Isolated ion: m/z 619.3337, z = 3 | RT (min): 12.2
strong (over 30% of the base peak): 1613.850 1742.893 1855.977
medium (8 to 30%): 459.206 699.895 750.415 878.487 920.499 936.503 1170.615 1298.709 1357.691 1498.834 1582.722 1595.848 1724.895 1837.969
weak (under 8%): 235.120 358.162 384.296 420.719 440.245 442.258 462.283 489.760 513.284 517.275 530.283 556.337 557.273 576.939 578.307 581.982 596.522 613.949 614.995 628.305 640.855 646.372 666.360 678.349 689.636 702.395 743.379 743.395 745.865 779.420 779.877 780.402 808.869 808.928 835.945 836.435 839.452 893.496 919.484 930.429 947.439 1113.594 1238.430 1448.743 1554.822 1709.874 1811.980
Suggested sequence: LEDTVKPHPHFLTH[Carbamidomethyl]K, 65%
Observed mass: 1854.979 Da
Assignments: 1855.977 -> precursor; 1613.850 -> y13; 1742.893 -> y14; 936.503 -> y7; 1298.709 -> y10; 1498.834 -> y12; 1595.848 -> y13-H2O; 1724.895 -> y14-H2O; 459.206 -> b4; 1170.615 -> y9; 702.395 -> y5; 1709.874 -> b14; 839.452 -> y6; 640.855 -> y10-H2O^2; 358.162 -> b3; 919.484 -> y7-NH3; 462.283 -> internal VKPH; 235.120 -> internal PH

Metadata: Sample organism: Mus musculus. Proteolysis was carried out with trypsin. For these measurements the instrument was Q Exactive HF and fragmentation was done by CID.